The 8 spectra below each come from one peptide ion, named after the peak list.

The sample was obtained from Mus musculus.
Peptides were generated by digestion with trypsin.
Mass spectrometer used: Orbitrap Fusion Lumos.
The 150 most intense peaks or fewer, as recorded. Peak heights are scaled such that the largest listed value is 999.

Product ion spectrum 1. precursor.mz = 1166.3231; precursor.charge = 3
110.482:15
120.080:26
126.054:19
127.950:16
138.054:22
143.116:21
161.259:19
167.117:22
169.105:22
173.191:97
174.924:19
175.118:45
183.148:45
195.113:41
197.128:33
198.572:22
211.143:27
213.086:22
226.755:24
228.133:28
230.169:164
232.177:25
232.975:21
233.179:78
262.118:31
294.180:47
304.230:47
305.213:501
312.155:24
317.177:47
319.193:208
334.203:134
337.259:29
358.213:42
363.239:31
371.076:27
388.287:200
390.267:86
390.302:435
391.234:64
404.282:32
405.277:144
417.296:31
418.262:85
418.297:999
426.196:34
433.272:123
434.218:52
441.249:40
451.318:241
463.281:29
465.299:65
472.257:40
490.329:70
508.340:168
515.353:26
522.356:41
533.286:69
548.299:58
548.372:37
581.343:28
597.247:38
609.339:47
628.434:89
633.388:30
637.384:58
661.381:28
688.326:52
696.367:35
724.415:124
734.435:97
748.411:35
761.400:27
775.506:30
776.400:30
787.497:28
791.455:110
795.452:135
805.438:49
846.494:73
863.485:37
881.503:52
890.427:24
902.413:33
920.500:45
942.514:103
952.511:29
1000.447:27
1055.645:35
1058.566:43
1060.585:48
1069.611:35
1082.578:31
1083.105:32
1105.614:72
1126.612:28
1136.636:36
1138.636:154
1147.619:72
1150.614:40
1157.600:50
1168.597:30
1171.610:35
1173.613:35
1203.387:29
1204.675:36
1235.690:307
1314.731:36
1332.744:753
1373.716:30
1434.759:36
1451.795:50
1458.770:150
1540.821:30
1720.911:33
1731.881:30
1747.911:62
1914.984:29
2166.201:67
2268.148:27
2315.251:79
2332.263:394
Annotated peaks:
451.318 y1
508.340 y2
637.384 y3
319.193 y3++
724.415 y4
795.452 y5
942.514 y6
1138.636 y8
1235.690 y9
1332.744 y10
418.297 b1
515.353 b2
628.434 b3
775.506 b4
1105.614 b7
1204.675 b8
1083.105 b14++
490.329 y2-H2O
609.339 y9-H2O++
1314.731 y10-H2O
390.302 a1
167.117 internal PP-CO
183.148 internal PL-CO
195.113 internal PP
197.128 internal PV
211.143 internal PL
228.133 internal NL
262.118 internal FN
294.180 internal PPV
358.213 internal PLF
391.234 internal PPPV
441.249 internal PPVF
472.257 internal PLFN
688.326 internal PLFNTD
120.080 F immonium
305.213 intact tag
Match: [+304.2071]-IPLFNTDVDNLEGK[+304.2071]PPPVFASEGK[+304.2071]
Reliability: 0.99
Lower-ranked matches: -

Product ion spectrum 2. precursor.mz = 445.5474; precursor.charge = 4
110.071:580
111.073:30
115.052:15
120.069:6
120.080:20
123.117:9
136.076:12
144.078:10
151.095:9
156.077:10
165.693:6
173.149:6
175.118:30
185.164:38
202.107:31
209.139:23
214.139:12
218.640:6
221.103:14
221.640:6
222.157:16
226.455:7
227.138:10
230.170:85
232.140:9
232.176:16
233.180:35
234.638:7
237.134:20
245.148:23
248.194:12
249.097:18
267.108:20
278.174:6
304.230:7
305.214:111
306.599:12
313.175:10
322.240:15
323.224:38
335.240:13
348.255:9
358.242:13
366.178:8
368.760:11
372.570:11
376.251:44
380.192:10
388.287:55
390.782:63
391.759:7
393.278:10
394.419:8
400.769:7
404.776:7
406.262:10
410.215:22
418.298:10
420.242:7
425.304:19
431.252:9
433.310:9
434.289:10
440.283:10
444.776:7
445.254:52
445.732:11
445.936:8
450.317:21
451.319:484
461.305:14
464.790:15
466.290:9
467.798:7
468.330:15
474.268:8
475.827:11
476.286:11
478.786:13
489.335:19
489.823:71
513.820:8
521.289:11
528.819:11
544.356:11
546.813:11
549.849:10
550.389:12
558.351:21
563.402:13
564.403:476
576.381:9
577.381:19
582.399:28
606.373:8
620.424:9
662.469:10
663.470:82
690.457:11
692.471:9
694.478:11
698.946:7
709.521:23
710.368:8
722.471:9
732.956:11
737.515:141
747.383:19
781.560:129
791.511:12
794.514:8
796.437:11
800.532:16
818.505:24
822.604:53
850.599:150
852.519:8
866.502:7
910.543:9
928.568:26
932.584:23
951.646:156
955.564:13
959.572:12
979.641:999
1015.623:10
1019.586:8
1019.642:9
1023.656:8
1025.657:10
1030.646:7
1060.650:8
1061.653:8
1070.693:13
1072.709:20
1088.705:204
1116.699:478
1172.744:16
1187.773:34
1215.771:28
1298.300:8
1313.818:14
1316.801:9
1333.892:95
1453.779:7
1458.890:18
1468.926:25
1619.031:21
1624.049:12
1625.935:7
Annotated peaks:
451.319 y1
564.403 y2
663.470 y3
800.532 y4
400.769 y4++
737.515 b1
850.599 b2
979.641 b3
1116.699 b4
1215.771 b5
433.310 y1-H2O
434.289 y1-NH3
549.849 b4-H2O++
709.521 a1
822.604 a2
951.646 a3
1088.705 a4
1187.773 a5
209.139 internal HV-CO
237.134 internal HV
249.097 internal EH-H2O
267.108 internal EH
366.178 internal EHV
380.192 internal LEH
110.071 H immonium
305.214 intact tag
111.073 H immonium 13C
Match: [+304.2071]-K[+304.2071]LEHVIK[+304.2071]
Reliability: 0.99
Lower-ranked matches: -

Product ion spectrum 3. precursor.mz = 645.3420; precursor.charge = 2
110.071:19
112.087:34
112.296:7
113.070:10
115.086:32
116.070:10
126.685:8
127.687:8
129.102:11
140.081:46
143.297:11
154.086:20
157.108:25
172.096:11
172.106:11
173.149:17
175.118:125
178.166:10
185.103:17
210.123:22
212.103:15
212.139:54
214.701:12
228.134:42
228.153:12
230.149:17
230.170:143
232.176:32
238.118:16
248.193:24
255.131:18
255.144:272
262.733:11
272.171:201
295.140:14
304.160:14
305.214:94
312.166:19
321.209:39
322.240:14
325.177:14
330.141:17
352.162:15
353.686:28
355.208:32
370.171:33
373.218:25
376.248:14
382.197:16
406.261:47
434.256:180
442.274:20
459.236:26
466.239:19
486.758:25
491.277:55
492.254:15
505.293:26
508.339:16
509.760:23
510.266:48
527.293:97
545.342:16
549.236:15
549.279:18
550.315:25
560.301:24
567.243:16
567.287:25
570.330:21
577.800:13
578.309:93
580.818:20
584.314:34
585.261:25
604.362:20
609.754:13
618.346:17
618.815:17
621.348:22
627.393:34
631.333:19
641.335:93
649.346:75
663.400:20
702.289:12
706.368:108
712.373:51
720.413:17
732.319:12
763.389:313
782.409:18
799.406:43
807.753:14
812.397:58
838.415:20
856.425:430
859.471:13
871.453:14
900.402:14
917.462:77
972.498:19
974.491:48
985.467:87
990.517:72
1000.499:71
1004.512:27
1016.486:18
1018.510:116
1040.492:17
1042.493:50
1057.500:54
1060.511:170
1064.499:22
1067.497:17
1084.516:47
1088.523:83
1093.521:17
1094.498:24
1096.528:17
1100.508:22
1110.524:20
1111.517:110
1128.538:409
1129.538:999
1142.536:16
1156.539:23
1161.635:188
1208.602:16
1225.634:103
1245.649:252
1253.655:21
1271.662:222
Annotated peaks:
175.118 y1
272.171 y2
373.218 y3
527.293 y5
584.314 y6
641.335 y7
712.373 y8
799.406 y9
856.425 y10
434.256 b1
491.277 b2
578.309 b3
649.346 b4
706.368 b5
763.389 b6
917.462 b8
1018.510 b9
157.108 y1-H2O
255.144 y2-NH3
355.208 y3-H2O
510.266 y5-NH3
567.287 y6-NH3
312.166 y7-H2O++
838.415 y10-H2O
560.301 b3-H2O
631.333 b4-H2O
1000.499 b9-H2O
406.261 a1
550.315 a3
621.348 a4
990.517 a9
212.103 internal GGP
112.087 R-NH3 immonium
305.214 intact tag
Match: [+304.2071]-EGSAGGPGTPR
Reliability: 0.99
Lower-ranked matches: -

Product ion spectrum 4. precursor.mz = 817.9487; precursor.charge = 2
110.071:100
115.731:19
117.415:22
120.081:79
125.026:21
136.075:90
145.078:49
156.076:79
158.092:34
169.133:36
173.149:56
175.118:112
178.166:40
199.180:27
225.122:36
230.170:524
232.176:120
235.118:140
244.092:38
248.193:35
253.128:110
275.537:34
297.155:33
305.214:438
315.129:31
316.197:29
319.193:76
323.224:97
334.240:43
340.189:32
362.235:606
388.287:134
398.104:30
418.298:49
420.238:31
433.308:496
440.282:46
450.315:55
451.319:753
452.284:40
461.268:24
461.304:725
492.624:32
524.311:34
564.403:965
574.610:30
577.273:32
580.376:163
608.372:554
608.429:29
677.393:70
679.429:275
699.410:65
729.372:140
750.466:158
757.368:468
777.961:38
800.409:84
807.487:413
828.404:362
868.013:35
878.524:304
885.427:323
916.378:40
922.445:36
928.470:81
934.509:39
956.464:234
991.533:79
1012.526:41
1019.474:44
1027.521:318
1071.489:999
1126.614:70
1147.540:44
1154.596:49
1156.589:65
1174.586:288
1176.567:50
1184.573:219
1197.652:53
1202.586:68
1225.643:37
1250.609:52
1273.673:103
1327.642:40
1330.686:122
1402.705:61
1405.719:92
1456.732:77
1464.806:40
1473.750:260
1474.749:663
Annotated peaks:
451.319 y1
564.403 y2
679.429 y3
750.466 y4
807.487 y5
878.524 y6
1027.521 y7
1174.586 y8
362.235 b1
461.304 b2
608.372 b3
757.368 b4
828.404 b5
885.427 b6
956.464 b7
1071.489 b8
1184.573 b9
1156.589 y8-H2O
334.240 a1
433.308 a2
580.376 a3
729.372 a4
800.409 a5
928.470 a7
244.092 internal GAD
315.129 internal AGAD
120.081 F immonium
305.214 intact tag
Match: [+304.2071]-GVFC[+45.9877]AGADLK[+304.2071]
Reliability: 0.90
Lower-ranked matches: -

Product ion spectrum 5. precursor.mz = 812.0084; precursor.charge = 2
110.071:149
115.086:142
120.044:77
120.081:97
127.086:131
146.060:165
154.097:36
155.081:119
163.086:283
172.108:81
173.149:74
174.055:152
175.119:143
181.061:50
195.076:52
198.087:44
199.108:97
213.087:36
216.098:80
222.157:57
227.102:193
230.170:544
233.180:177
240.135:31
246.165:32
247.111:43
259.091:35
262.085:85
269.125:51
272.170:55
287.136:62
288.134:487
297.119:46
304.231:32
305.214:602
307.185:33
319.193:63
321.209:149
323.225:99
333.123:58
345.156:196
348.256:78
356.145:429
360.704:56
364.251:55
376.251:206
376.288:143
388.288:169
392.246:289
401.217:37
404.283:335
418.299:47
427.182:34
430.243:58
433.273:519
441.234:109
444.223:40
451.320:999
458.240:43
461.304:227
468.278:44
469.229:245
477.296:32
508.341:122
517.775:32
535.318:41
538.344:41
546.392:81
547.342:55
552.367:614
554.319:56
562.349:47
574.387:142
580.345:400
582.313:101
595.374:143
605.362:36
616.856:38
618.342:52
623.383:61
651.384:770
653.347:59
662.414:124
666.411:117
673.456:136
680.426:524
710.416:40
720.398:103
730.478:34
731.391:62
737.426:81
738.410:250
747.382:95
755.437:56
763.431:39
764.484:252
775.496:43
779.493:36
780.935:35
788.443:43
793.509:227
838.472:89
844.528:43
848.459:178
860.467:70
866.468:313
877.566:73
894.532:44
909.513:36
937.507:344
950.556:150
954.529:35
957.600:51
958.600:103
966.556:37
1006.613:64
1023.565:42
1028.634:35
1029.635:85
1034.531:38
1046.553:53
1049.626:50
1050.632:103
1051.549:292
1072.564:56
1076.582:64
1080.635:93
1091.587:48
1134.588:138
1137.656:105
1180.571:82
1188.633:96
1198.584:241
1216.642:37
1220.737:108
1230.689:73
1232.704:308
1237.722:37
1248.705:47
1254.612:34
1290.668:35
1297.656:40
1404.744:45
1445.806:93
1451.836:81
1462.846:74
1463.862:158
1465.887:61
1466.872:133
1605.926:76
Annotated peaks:
451.320 y1
508.341 y2
595.374 y3
666.411 y4
779.493 y5
950.556 y7
1049.626 y8
404.283 b1
461.304 b2
574.387 b3
673.456 b4
730.478 b5
844.528 b6
957.600 b7
1028.634 b8
376.288 a1
546.392 a3
305.214 intact tag
Match: [+304.2071]-VGIVGNLASGK[+304.2071]
Reliability: 0.99
Lower-ranked matches: -

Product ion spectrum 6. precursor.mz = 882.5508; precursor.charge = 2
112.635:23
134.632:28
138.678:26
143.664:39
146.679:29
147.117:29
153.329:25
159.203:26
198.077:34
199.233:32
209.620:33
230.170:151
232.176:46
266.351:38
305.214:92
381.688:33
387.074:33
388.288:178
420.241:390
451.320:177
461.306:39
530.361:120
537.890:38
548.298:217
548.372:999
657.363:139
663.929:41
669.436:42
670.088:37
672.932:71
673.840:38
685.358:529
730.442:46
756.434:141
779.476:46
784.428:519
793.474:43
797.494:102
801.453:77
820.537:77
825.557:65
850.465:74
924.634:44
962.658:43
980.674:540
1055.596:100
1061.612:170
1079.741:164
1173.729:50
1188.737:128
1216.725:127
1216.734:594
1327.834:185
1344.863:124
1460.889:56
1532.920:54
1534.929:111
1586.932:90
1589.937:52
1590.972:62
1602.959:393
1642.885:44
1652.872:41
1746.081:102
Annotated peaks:
451.320 y1
548.372 y2
980.674 y3
1079.741 y4
1344.863 y6
672.932 y6++
420.241 b1
548.298 b2
685.358 b3
784.428 b4
1216.725 b5
530.361 y2-H2O
962.658 y3-H2O
1327.834 y6-NH3
657.363 a3
756.434 a4
1188.737 a5
669.436 internal HVK[+304.2071]
797.494 internal QHVK[+304.2071]
305.214 intact tag
Match: [+304.2071]-DQHVK[+304.2071]PK[+304.2071]
Reliability: 0.99
Lower-ranked matches: -

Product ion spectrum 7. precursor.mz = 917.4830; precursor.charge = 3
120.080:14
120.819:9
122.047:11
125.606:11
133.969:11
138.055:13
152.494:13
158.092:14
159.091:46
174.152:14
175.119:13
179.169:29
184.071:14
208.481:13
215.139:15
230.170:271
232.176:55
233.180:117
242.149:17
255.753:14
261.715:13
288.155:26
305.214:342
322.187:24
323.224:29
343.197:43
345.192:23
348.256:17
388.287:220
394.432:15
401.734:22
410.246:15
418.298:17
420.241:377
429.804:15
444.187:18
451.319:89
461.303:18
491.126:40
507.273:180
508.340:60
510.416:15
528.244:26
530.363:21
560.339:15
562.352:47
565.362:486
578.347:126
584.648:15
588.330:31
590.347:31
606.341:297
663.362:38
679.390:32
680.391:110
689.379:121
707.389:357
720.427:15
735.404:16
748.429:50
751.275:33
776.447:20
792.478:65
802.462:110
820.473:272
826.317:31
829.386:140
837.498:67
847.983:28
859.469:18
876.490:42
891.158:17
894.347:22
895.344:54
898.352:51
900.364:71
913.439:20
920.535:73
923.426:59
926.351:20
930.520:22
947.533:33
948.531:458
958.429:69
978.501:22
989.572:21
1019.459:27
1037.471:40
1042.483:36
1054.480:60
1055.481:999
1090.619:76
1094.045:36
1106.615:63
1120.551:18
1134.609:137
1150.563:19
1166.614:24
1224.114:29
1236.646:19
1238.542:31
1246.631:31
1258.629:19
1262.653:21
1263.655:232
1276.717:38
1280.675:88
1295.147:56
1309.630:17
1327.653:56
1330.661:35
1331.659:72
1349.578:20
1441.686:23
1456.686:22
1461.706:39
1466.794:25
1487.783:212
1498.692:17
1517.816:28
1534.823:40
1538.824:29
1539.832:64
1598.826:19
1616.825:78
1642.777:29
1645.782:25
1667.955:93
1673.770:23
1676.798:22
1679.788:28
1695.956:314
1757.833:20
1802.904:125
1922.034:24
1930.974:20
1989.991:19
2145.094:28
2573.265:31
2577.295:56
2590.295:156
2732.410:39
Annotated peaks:
451.319 y1
508.340 y2
565.362 y3
680.391 y4
829.386 y5
958.429 y6
1055.481 y7
528.244 y7++
1487.783 y8
1616.825 y9
1802.904 y10
1930.974 y11
2145.094 y13
420.241 b1
507.273 b2
606.341 b3
707.389 b4
820.473 b5
948.531 b6
1134.609 b7
1263.655 b8
1695.956 b9
1922.034 b11
1150.563 b15++
663.362 y4-NH3
1037.471 y7-H2O
1598.826 y9-H2O
588.330 b3-H2O
689.379 b4-H2O
802.462 b5-H2O
930.520 b6-H2O
1246.631 b8-NH3
578.347 a3
679.390 a4
792.478 a5
920.535 a6
1106.615 a7
1667.955 a9
215.139 internal TL
242.149 internal LQ
288.155 internal SVT
343.197 internal TLQ
444.187 internal QWE
491.126 internal PEC[+45.9877]D
530.363 internal K[+304.2071]P
562.352 internal EK[+304.2071]
748.429 internal WEK[+304.2071]
876.490 internal QWEK[+304.2071]
159.091 W immonium
305.214 intact tag
Match: [+304.2071]-DSVTLQWEK[+304.2071]PEC[+45.9877]DGGK[+304.2071]
Reliability: 0.90
Lower-ranked matches: -

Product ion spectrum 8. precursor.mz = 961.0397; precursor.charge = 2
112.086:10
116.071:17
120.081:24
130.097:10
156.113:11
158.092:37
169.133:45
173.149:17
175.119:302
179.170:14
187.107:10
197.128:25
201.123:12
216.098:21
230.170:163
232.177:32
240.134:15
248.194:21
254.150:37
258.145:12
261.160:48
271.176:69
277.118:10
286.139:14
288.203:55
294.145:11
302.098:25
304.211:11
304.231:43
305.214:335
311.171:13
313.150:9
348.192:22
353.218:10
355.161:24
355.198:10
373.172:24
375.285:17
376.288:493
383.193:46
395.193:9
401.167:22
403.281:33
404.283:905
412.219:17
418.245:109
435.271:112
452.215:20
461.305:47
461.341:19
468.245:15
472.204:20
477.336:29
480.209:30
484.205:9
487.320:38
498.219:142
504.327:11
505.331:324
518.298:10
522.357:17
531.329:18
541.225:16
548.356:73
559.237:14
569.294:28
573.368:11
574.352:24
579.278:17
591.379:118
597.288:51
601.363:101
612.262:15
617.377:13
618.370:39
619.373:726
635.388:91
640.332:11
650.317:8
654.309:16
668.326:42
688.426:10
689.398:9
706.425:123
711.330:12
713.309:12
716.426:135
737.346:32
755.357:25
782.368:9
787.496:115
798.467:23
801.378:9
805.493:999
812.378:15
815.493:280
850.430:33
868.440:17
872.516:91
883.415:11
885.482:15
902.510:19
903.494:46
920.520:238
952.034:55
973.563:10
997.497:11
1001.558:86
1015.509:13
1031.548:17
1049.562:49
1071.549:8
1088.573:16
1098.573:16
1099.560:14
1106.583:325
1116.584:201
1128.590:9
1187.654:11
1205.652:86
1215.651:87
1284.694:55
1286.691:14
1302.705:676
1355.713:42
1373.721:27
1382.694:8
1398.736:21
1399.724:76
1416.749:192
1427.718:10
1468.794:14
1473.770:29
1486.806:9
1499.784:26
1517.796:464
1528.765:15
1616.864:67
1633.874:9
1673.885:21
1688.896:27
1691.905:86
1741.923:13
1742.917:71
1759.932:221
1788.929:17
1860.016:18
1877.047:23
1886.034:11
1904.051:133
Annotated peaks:
175.119 y1
288.203 y2
435.271 y3
548.356 y4
635.388 y5
706.425 y6
805.493 y7
920.520 y8
1049.562 y9
1106.583 y10
1205.652 y11
1302.705 y12
1416.749 y13
1517.796 y14
404.283 b1
505.331 b2
619.373 b3
716.426 b4
815.493 b5
872.516 b6
1001.558 b7
1116.584 b8
1215.651 b9
1286.691 b10
1373.721 b11
1486.806 b12
1633.874 b13
158.092 y1-NH3
271.176 y2-NH3
418.245 y3-NH3
531.329 y4-NH3
617.377 y5-H2O
689.398 y6-NH3
902.510 y8-H2O
903.494 y8-NH3
1031.548 y9-H2O
1088.573 y10-H2O
1284.694 y12-H2O
1398.736 y13-H2O
1399.724 y13-NH3
1499.784 y14-H2O
487.320 b2-H2O
601.363 b3-H2O
798.467 b5-NH3
1098.573 b8-H2O
1099.560 b8-NH3
1355.713 b11-H2O
1468.794 b12-H2O
376.288 a1
477.336 a2
591.379 a3
787.496 a5
973.563 a7
1187.654 a9
952.034 prec-H2O++
169.133 internal PV-CO
197.128 internal PV
201.123 internal SI
216.098 internal TN
240.134 internal VAS-H2O
254.150 internal PVG
258.145 internal VAS
261.160 internal IF
286.139 internal VGE
302.098 internal GED
311.171 internal NPV
313.150 internal TNP
348.192 internal SIF
373.172 internal DVAS
383.193 internal PVGE
401.167 internal VGED
412.219 internal TNPV
498.219 internal PVGED
597.288 internal PVGEDV
112.086 R-NH3 immonium
120.081 F immonium
305.214 intact tag
Match: [+304.2071]-VTNPVGEDVASIFLR
Reliability: 0.99
Lower-ranked matches: -